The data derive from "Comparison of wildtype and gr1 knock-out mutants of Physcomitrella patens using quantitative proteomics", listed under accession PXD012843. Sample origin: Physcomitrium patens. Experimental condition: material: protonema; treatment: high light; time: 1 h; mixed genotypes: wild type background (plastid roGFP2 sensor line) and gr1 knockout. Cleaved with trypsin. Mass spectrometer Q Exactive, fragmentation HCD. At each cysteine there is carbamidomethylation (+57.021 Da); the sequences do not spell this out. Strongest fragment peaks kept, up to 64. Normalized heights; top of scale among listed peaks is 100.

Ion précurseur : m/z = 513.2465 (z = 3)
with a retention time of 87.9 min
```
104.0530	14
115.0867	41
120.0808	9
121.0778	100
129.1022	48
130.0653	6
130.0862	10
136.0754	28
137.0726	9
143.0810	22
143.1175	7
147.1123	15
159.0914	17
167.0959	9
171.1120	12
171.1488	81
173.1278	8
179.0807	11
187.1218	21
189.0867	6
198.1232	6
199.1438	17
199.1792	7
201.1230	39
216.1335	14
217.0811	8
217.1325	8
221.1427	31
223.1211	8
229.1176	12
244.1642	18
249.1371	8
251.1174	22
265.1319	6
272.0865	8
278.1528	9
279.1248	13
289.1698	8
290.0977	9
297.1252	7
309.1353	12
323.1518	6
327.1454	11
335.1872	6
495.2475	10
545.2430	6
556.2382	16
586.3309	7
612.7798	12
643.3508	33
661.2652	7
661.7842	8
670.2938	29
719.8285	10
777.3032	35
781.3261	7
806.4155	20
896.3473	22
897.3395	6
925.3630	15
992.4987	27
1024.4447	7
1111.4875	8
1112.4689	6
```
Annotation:
104.0530,immonium M
129.1022,y_1-H2O
130.0862,y_1-NH3
147.1123,y_1
171.1488,a_2
199.1438,b_2
278.1528,y_2
556.2382,y_9^2
612.7798,y_10^2
661.7842,y_11-NH3^2
670.2938,y_11^2
719.8285,y_12^2
781.3261,y_6
896.3473,y_7
1024.4447,y_8
1111.4875,y_9
Assignment: VVDLSKDEEMNMK
How sure: confident
Elemental formula: C63H108N16O24S2; Calculated mass: 1536.7164 Da; Error: +0.8 ppm; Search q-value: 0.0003; Protein: Peptidase S9 prolyl oligopeptidase catalytic domain-containing protein (LOC112273389, A0A2K1IUG0); Protein positions: 546-558; Species: Physcomitrium patens; Precursor neutral mass: 1536.718 Da